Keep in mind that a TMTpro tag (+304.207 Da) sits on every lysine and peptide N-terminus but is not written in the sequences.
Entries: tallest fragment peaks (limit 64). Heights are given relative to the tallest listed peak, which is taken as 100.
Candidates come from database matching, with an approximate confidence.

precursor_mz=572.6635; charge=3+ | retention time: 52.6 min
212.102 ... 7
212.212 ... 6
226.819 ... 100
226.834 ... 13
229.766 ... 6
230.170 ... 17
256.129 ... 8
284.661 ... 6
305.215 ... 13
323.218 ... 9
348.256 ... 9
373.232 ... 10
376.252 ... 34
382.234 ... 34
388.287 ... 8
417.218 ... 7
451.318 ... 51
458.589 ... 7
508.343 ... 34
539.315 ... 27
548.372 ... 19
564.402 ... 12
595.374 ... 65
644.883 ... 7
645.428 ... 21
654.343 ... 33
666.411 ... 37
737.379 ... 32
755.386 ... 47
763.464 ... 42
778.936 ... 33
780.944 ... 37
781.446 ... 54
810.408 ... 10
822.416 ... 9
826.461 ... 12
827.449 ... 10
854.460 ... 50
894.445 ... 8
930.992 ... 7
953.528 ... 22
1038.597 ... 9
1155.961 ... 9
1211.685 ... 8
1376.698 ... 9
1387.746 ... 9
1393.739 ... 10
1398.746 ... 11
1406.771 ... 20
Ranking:
* AYN(deam)TVVPASGK	0.99
Mods: deamidation on N3
Molecular formula: C65[13C]14H128N14[15N]4O23
Calculated mass: 1714.9751 Da
Measured neutral mass: 1714.969 Da
Residues whose order the peaks leave open: none
Ions assigned: 256.13 = int(PAS), 305.22 = tag ion, 348.26 = a1, 373.23 = y5-H2O²⁺, 376.25 = b1, 382.23 = y5²⁺, 451.32 = y1, 508.34 = y2, 539.32 = b2, 595.37 = y3, 654.34 = b3, 666.41 = y4, 737.38 = b4-H2O, 755.39 = b4, 763.46 = y5, 826.46 = a5, 854.46 = b5, 953.53 = b6

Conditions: The peptides result from digestion with trypsin. Spectra were acquired on Orbitrap Fusion Lumos.